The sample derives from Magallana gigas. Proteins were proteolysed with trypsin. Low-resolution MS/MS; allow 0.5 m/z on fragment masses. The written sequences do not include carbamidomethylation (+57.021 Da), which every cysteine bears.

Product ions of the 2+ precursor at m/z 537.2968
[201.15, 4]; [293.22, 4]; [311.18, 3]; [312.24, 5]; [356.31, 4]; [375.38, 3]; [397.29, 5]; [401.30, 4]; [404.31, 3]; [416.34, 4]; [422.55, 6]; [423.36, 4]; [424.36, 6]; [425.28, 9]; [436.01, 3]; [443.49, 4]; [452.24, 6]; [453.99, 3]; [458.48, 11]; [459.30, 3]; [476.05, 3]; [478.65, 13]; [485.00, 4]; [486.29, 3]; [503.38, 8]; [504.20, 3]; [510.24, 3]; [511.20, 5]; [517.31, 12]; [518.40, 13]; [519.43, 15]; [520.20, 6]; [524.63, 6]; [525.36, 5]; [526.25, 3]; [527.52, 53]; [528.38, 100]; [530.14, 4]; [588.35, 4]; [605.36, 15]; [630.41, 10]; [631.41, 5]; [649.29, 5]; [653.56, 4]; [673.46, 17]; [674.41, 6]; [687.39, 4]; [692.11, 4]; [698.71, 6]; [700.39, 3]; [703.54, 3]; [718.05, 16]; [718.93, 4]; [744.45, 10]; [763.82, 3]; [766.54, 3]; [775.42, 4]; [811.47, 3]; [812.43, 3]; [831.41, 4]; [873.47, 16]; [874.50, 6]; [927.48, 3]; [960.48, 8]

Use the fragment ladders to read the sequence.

At charge 2+, a precursor m/z of 537.2968 gives a neutral mass of 1072.579 Da.

y series, read from the C-terminus, starting from water plus a proton (19.018):
y(n) 375.38: +356.36 = unidentified residues
y(n) 503.38: +128.00 = K/Q
y(n) 673.46: +170.08 = a gap that may be A + V, or G + L/I (this step gives no order)
y(n) 744.45: +70.99 = A
y(n) 873.47: +129.02 = E
y(n) 960.48: +87.01 = S
From the final y ion to the full peptide (MH+): 113.11 = L/I

b series | from N-terminus | start H+ (1.007):
b2 201.15: +200.14 = a gap that may be A + E, or L/I + S, or T + V (this step gives no order)
b4 401.30: +200.15 = a gap that may be A + E, or L/I + S, or T + V (this step gives no order)
b(n) 812.43: +411.13 = unidentified residues
b(n) 927.48: +115.05 = D
Last b ion to MH+ minus water: 128.10 = K/Q

The complement of y 375.38 lies 113.22 from b 812.43: L/I

From these steps alone: LSEA[gap 170.08](K/Q)LD(K/Q). L is written for L/I.

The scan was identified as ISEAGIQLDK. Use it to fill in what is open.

170.08 Da is GI, whose residues add up to 170.106.
The whole peptide comes to 1072.576 Da, against 1072.579 measured.

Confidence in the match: 99%
Annotation: 201.15 b2, 312.24 b3-H2O, 375.38 y3, 401.30 b4, 486.29 y4-NH3, 503.38 y4, 504.20 y4 isotope, 528.38 precursor-H2O++, 673.46 y6, 674.41 y6 isotope, 744.45 y7, 812.43 b8, 873.47 y8, 874.50 y8 isotope, 927.48 b9, 960.48 y9